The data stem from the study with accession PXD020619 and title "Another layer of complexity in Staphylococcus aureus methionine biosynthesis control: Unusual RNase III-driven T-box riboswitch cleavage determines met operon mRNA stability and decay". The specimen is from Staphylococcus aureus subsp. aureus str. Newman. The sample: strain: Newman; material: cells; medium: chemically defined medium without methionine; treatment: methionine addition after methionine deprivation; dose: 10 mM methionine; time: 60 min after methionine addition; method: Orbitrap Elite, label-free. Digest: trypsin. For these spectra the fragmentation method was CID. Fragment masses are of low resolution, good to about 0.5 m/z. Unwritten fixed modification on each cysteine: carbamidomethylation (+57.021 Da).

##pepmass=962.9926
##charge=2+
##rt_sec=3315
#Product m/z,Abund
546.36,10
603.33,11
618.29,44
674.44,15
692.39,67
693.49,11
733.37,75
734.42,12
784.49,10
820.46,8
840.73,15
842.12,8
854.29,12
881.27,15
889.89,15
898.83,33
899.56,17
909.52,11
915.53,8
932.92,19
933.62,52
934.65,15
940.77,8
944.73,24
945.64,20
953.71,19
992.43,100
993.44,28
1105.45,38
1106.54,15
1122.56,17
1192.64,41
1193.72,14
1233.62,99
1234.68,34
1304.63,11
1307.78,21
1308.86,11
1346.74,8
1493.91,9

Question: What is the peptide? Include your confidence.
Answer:
1) RQAFDDSGDLKPYTIAK [confident, 99%]

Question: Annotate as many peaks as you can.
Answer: y6 692.39, y8 933.62, y11 1192.64, y12 1307.78, b5 618.29, b6 733.37, b9 992.43, b11 1233.62, y6-18 674.44, y8-18 915.53, y7 or b7 820.46, b10 or y10 1105.45, y6 13C 693.49, b6 13C 734.42, y8 13C 934.65, b9 13C 993.44, y11 13C 1193.72, b11 13C 1234.68, y12 13C 1308.86

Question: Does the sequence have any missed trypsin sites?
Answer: 1 missed: after R1.

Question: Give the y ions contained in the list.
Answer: y6, y8, y11 and y12.

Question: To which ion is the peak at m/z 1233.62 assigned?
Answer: The peak at m/z 1233.62 belongs to b11, i.e. the first 11 residues (RQAFDDSGDLK), charge 1+.